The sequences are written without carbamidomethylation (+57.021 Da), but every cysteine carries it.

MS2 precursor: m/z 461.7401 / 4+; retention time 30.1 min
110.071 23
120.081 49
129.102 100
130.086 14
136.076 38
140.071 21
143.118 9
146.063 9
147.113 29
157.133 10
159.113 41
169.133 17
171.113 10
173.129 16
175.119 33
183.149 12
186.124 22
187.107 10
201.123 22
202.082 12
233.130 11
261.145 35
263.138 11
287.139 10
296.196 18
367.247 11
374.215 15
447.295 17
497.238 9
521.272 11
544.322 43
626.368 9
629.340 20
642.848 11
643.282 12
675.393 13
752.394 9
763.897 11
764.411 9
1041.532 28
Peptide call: MSVSNVGKPSDLPHTFK
Assignment confidence: 90%
Molecular formula: C81H130N22O25S
Calculated monoisotopic mass: 1842.9298 Da
Precursor error: +0.8 ppm
Intensity explained: 35%
Backbone bonds with an ion: 4 of 16
Observed mass: 1842.931 Da
Stretches of unproven order: M1-V3, S4-K8, P9-L12, P13-F16
Interpreted peaks:
H immonium	110.071
F immonium	120.081
y1-H2O	129.102
y1-NH3	130.086
y1	147.113
y9^2	521.272
y5	629.340
y14^2	763.897
y9	1041.532

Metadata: Experimental condition: run type: standard. Precursor fragmentation: HCD. Sample: chemically synthesised peptides.